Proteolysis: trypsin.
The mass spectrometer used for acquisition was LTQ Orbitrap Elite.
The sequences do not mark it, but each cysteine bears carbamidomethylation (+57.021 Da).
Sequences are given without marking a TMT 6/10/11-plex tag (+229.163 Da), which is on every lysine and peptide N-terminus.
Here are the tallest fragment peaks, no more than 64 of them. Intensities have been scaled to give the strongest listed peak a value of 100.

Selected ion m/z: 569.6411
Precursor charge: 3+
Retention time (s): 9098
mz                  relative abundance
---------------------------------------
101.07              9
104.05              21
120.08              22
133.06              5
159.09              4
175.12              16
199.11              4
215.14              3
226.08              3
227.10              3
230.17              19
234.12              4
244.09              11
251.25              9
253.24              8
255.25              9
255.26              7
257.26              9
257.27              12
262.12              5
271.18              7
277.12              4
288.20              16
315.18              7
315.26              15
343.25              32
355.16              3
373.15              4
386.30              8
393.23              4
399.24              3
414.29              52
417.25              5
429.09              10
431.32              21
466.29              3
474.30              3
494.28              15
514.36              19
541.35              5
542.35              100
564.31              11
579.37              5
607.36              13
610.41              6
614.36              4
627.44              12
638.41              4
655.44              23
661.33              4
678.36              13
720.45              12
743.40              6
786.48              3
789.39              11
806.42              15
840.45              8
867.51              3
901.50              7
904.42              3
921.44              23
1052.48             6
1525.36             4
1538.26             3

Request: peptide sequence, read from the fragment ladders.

The precursor ion at m/z 569.6411 carries charge 3+, so its neutral mass is 1705.901 Da.

The y series goes from the C-terminus, and its starting value is water plus a proton (19.018):
y1 175.12: +156.10 = R
y2 288.20: +113.08 = L/I
y3 417.25: +129.05 = E
y4 564.31: +147.06 = F
y5 678.36: +114.05 = N
y6 806.42: +128.06 = Q
y7 921.44: +115.02 = D
y8 1052.48: +131.04 = M
Remainder from the last y ion to MH+: 654.43 = an unresolved gap

Series: b; read from: N-terminus; start: a proton (1.007):
b1 343.25: +342.24 = L/I with the terminal +229.16
b2 414.29: +71.04 = A
b3 542.35: +128.06 = Q
b4 655.44: +113.09 = L/I
b5 786.48: +131.04 = M
b6 901.50: +115.02 = D

The sequence assigned to this spectrum is LAQLMDQNFELR, and its computed mass is 1705.902 Da. Note that the steps do not separate L from I.

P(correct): 0.99
Peak labels: imm Q at 101.07, imm M at 104.05, imm F at 120.08, y1 at 175.12, tag ion at 230.17, internal NF-CO at 234.12, internal DQ at 244.09, internal NF at 262.12, y2-NH3 at 271.18, internal FE at 277.12, y2 at 288.20, a1 at 315.26, b1 at 343.25, a2 at 386.30, y3-H2O at 399.24, b2 at 414.29, y3 at 417.25, a3 at 514.36, b3 at 542.35, y4 at 564.31, a4 at 627.44, b4-NH3 at 638.41, b4 at 655.44, y5-NH3 at 661.33, y5 at 678.36, b5 at 786.48, y6-NH3 at 789.39, y6 at 806.42, b6 at 901.50, y7-NH3 at 904.42, y7 at 921.44, y8 at 1052.48
Looks chimeric with: YTILFPEQLTPR (3+), giving b2 at 494.28, b3 at 607.36, y5 at 614.36, b4 at 720.45, y6 at 743.40, y7 at 840.45